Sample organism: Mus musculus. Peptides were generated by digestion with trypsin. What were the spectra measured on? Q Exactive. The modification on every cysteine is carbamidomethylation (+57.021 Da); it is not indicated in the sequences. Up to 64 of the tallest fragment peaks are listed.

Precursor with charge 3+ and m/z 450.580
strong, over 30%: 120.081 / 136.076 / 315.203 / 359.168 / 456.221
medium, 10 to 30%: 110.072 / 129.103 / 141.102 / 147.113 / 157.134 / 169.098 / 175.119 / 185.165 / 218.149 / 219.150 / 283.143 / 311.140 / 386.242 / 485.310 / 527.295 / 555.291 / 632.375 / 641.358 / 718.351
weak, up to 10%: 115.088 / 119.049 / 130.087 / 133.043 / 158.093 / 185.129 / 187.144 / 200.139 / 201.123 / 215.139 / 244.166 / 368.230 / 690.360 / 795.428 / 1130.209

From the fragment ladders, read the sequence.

The precursor at m/z 450.580 with charge 3+ has a neutral mass of 1348.718 Da.

Beginning at water plus a proton (19.018), read the y ions from the C-terminus:
y1 147.113: +128.095 = K
y2 218.149: +71.036 = A
y3 315.203: +97.054 = P
y4 386.242: +71.039 = A
y5 485.310: +99.068 = V
y6 632.375: +147.065 = F
y7 795.428: +163.053 = Y
Taking the last y ion from MH+ leaves 554.30 = a gap of unknown composition

The b-ion series, read from the N-terminus, with a start of 1.007 (one proton):
b? 359.168: +358.161 = a gap of unknown composition
b? 456.221: +97.053 = P
b? 555.291: +99.070 = V
b? 718.351: +163.060 = Y

These singly charged ions give only part of the sequence: [358.161]PVYFVAPAK.

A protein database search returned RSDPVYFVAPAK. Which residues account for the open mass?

358.161 = RSD (calculated 358.160)
The whole peptide comes to 1348.714 Da, against 1348.718 measured.

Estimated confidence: 0.99
Assigned peaks:
136.076 imm Y
120.081 imm F
359.168 b_3
315.203 y_3
456.221 b_4
555.291 b_5
386.242 y_4
527.295 a_5
129.103 y_1-H2O
147.113 y_1
485.310 y_5
632.375 y_6
283.143 YF-CO internal
169.098 AP internal
311.140 YF internal
718.351 b_6
218.149 y_2
141.102 AP-CO internal
795.428 y_7
130.087 y_1-NH3
200.139 y_2-H2O
690.360 a_6
368.230 y_4-H2O
201.123 y_2-NH3